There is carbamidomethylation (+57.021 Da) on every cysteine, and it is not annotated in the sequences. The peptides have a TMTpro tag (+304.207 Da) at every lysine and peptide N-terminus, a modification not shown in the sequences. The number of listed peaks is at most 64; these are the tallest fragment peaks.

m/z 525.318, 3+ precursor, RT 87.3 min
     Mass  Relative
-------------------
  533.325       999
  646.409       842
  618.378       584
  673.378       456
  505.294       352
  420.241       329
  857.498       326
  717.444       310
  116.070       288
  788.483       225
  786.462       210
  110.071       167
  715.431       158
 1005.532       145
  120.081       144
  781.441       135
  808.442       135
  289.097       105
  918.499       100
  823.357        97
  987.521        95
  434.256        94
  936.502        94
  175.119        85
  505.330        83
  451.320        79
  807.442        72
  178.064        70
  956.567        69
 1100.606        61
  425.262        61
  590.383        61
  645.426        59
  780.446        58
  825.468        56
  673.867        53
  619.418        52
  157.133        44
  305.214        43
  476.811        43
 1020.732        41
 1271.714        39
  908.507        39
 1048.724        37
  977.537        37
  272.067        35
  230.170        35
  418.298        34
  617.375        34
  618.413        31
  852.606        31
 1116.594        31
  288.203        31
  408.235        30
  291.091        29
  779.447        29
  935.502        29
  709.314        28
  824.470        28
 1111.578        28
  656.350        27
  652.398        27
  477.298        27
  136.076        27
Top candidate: Q(+0.98)ALVAIFTHLR
ID confidence: 0.99
Chemical formula: C67[13C]7H121N17[15N]2O18 | Bond coverage: 9 of 10 | Neutral mass: 1572.932 Da
Labelled peaks: 175.119: y1 | 288.203: y2 | 425.262: y3 | 673.378: y5 | 786.462: y6 | 857.498: y7 | 956.567: y8 | 434.256: b1 | 505.294: b2 | 618.378: b3 | 717.444: b4 | 788.483: b5 | 408.235: y3-NH3 | 656.350: y5-NH3 | 477.298: a2 | 590.383: a3 | 110.071: imm H | 120.081: imm F | 305.214: whole tag

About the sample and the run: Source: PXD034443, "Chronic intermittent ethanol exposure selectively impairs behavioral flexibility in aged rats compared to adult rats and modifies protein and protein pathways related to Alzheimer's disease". Biological source: Rattus norvegicus. Sample conditions: material: hippocampus; time: young adult (8 weeks old at start); tmt mix: ethanol gavage and water gavage rats; fraction: 24. Proteins were subjected to digestion with trypsin. Recorded on Q Exactive HF.